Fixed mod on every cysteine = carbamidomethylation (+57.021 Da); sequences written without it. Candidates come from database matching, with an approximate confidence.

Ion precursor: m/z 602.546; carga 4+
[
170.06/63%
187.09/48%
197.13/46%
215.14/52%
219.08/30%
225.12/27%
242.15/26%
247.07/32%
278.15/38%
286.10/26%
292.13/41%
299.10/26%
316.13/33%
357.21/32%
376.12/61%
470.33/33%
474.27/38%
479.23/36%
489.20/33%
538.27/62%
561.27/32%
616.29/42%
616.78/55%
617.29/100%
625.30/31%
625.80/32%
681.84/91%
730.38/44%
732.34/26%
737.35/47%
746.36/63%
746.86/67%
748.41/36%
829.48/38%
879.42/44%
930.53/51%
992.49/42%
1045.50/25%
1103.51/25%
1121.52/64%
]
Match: IKDMELWELQEEDRISNMK [secure]
Modifications: none
Elemental formula: C103H167N27O35S2
Bond coverage: 11 of 18
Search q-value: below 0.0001
Protein match: Eukaryotic translation initiation factor 3 subunit A (EIF3A, A0A8C4EDK6)
Organism: Dicentrarchus labrax
Measured neutral mass: 2406.155 Da
Residues whose order the peaks leave open: I1-D3, M4-E5, E12-D13, R14-I15, S16-N17, M18-K19
Matched peaks: 278.15 [y2] | 479.23 [y4] | 748.41 [y6] | 992.49 [y8] | 1121.52 [y9] | 561.27 [y9++] | 625.30 [y10++] | 681.84 [y11++] | 746.36 [y12++] | 357.21 [b3] | 617.29 [b5] | 730.38 [b6] | 1045.50 [b8] | 1103.51 [y9-H2O] | 616.29 [y10-H2O++] | 616.78 [y10-NH3++] | 737.35 [y12-H2O++] | 219.08 [int DM-CO] | 242.15 [int LQ] | 247.07 [int DM] | 316.13 [int WE] | 376.12 [int DME] | 489.20 [int DMEL] | 625.80 [y10++ M+1] | 746.86 [y12++ M+1]

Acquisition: This one is from Dicentrarchus labrax. Liver protein extracted in urea/thiourea/CHAPS, 2-D cleanup, SP3 preparation, Trypsin/LysC digestion; nanoLC on 50 cm C18 EASY-Spray column coupled to Q Exactive, positive DDA top-10 HCD; TOP3 precursor-intensity label-free quantification. Sample details: material: liver; time: 85 days of feeding. Enzyme: trypsin. The instrument in this experiment was Q Exactive.